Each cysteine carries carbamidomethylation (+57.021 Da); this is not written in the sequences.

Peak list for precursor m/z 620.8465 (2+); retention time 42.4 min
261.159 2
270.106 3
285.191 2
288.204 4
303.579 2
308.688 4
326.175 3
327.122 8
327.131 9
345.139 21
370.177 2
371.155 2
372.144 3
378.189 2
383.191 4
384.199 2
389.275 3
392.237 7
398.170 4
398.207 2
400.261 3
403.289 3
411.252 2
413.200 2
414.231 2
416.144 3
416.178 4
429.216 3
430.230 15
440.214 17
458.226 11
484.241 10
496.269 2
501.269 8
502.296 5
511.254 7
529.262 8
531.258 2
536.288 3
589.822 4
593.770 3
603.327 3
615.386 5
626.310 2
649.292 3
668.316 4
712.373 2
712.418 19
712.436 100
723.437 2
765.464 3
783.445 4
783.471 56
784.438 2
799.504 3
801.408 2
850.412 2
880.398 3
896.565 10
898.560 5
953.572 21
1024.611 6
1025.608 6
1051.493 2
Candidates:
1) TDAGLAPIDVLR, probability 0.99
PTMs: none
Mass error: -3.1 ppm
Share of listed intensity explained: 68%
Bonds covered: 8 of 11
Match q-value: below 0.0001
Protein's organism: Caulobacter vibrioides
Observed mass: 1239.678 Da
Order not shown by the fragments: T1-D2, D9-V10, L11-R12
Fragment ions: b3-H2O+ = 270.106, y2+ = 288.204, b4-H2O+ = 327.131, b4+ = 345.139, y7++ = 392.237, a5+ = 430.230, b5-H2O+ = 440.214, b5+ = 458.226, a6+ = 501.269, y4+ = 502.296, b6-H2O+ = 511.254, b6+ = 529.262, y5+ = 615.386, b7+ = 626.310, y6+ = 712.436, y7-H2O+ = 765.464, y7+ = 783.471, y8+ = 896.565, y9+ = 953.572, y10+ = 1024.611, y10+ isotope = 1025.608

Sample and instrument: The sample was obtained from Caulobacter vibrioides NA1000. Conditions of this sample: strain: NA1000; medium: PYE. Proteins were cut into peptides with trypsin. Data acquired on timsTOF Pro.